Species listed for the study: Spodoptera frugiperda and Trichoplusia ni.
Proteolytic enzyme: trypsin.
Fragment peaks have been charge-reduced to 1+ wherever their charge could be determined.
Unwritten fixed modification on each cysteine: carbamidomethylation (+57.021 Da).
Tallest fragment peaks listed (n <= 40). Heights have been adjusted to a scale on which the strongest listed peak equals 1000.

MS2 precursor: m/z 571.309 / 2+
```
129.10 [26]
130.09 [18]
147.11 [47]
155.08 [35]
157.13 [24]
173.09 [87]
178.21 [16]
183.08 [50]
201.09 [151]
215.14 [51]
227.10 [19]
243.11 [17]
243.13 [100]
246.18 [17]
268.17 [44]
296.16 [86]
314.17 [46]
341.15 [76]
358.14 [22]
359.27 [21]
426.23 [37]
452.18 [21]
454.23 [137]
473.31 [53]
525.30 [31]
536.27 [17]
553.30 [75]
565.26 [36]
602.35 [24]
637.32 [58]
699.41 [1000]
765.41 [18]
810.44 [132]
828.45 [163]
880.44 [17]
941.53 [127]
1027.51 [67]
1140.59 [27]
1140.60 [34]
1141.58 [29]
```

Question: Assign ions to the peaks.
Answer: 147.11 is y1 +K, 246.18 is y2 +V, 359.27 is y3 +L, 473.31 is y4 +N, 602.35 is y5 +E, 699.41 is y6 +P, 828.45 is y7 +E, 941.53 is y8 +L, 201.09 is b2 +EA, 314.17 is b3 +L, 129.10 is y1-H2O, 130.09 is y1-NH3, 810.44 is y7-H2O, 183.08 is b2-H2O, 296.16 is b3-H2O, 173.09 is a2, 215.14 is internal LE-CO, 227.10 is internal EP, 243.13 is internal LE, 341.15 is internal PEN, 454.23 is internal PENL, 553.30 is internal PENLV

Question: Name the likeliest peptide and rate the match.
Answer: EALEPENLVK [almost certain, 99%]